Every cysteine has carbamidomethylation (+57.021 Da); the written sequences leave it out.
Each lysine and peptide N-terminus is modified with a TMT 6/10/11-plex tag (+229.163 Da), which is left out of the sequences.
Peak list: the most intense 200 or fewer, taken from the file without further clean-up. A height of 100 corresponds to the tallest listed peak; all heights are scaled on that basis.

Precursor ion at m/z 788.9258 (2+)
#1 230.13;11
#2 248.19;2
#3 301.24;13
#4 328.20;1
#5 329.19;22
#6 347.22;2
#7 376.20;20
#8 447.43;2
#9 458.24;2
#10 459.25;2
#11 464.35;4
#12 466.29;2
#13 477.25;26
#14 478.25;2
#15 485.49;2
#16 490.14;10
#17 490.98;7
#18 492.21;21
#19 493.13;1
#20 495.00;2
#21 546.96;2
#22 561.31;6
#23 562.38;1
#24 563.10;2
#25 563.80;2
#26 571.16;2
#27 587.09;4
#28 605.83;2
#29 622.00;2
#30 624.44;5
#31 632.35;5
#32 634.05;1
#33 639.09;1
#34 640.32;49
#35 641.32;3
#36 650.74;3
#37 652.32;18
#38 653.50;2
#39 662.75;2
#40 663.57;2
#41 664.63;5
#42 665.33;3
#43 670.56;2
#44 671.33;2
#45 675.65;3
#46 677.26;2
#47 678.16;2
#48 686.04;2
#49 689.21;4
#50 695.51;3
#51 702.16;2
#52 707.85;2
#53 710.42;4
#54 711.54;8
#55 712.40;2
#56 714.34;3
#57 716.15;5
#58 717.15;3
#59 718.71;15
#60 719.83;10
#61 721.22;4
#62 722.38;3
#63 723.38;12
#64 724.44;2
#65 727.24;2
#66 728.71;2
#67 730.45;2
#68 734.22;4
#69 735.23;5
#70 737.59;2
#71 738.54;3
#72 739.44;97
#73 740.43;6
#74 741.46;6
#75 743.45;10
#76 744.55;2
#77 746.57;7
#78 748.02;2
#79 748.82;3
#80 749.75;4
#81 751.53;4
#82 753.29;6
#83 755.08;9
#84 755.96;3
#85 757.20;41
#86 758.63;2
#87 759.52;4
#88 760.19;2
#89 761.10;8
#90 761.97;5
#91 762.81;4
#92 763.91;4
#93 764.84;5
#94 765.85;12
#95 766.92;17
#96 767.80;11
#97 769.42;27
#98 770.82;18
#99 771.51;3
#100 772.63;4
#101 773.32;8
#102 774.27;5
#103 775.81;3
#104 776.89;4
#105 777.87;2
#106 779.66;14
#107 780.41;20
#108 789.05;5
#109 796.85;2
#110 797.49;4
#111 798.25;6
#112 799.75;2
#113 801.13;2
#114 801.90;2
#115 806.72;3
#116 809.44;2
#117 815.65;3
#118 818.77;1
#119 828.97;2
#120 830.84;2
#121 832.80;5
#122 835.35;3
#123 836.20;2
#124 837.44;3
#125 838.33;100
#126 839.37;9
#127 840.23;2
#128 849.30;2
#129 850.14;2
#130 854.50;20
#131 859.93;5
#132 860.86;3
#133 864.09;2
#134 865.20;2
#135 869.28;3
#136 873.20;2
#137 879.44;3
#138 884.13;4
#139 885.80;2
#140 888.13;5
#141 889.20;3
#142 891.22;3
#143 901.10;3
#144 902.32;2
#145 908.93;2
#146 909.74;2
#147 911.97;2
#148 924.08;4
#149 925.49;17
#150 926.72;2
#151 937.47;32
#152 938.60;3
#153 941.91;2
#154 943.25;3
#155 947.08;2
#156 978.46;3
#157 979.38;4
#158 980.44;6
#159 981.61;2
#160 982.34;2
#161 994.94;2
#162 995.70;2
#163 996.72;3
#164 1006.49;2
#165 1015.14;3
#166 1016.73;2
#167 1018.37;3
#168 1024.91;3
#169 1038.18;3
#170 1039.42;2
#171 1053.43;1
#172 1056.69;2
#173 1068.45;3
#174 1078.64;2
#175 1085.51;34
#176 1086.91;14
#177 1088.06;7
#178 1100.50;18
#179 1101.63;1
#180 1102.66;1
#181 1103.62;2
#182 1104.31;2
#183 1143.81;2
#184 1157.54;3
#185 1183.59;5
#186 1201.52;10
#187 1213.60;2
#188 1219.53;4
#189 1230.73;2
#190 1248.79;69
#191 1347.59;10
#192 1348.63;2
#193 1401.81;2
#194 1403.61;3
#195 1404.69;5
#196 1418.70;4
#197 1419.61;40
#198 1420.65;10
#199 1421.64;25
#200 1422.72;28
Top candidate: VYCADVYTK
Confidence: high
Modified residues: only the fixed ones
Elemental formula: C66[13C]8H115N13[15N]2O20S
Monoisotopic mass: 1575.8373 Da
Bonds covered: 8 of 8
From protein: Ribosomal lysine N-methyltransferase 1 (RKM1, Q08961)
Protein positions: 425-433
Taxon: Saccharomyces cerevisiae
Precursor neutral mass: 1575.837 Da
Order not shown by the fragments: none
Annotation: 838.33: b5; 739.44: y4; 1248.79: y8; 640.32: y3; 1085.51: y7; 937.47: b6; 477.25: y2; 329.19: b1; 492.21: b2; 376.20: y1; 854.50: y5; 652.32: b3; 1100.50: b7; 925.49: y6; 301.24: a1; 723.38: b4; 1201.52: b8; 839.37: b5 isotope; 740.43: y4 isotope; 1183.59: b8-H2O; 464.35: a2; 1068.45: y7-NH3; 938.60: b6 isotope; 837.44: y5-NH3; 641.32: y3 isotope; 653.50: b3 isotope; 724.44: b4 isotope; 478.25: y2 isotope; 493.13: b2 isotope; 1101.63: b7 isotope

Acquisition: The origin of the sample is Saccharomyces cerevisiae. Sample details: run type: fraction series; method: TMT 2-plex, multinotch SPS-MS3, Orbitrap Fusion; fraction: super-fraction 5. Fragment tolerance: 0.5 m/z.